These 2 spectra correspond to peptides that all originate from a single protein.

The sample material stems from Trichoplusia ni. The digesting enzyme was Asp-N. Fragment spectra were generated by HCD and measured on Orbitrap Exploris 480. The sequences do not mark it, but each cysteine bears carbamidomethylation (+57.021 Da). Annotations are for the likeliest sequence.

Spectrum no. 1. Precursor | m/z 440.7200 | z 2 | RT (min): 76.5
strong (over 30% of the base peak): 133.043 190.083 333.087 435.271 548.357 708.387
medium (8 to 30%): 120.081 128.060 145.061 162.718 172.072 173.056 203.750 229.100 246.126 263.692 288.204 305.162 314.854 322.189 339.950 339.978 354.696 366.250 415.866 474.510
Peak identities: 120.08 (imm(F)); 133.04 (imm(C(cam))); 145.06 (a2); 173.06 (b2); 305.16 (y2-NH3); 322.19 (y2); 333.09 (b3); 354.70 (y5^2); 435.27 (y3); 548.36 (y4); 708.39 (y5)
Possible identities:
  DGCILRF 0.99

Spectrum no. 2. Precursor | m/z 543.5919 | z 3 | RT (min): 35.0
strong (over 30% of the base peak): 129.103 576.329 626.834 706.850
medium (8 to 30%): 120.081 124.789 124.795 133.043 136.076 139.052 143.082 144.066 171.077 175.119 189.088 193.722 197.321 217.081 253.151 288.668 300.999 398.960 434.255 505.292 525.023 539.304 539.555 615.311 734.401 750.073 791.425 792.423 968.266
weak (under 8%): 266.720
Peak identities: 120.08 (imm(F)); 133.04 (imm(C(cam))); 143.08 (AA internal); 175.12 (y1); 189.09 (a2); 217.08 (b2); 253.15 (y4^2); 288.67 (y5^2); 434.26 (y3); 505.29 (y4); 576.33 (y5); 626.83 (y12^2); 706.85 (y13^2); 734.40 (y7); 791.43 (y8)
Possible identities:
  DTCGRTFGSAAAMKR 0.99

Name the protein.
GDNF-inducible zinc finger protein 1-like (LOC113495557, A0A7E5VP96).

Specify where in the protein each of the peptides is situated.
DGCILRF (292-298), DTCGRTFGSAAAMKR (341-355).

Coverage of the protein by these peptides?
The covered part amounts to 22 of 411 residues (5%).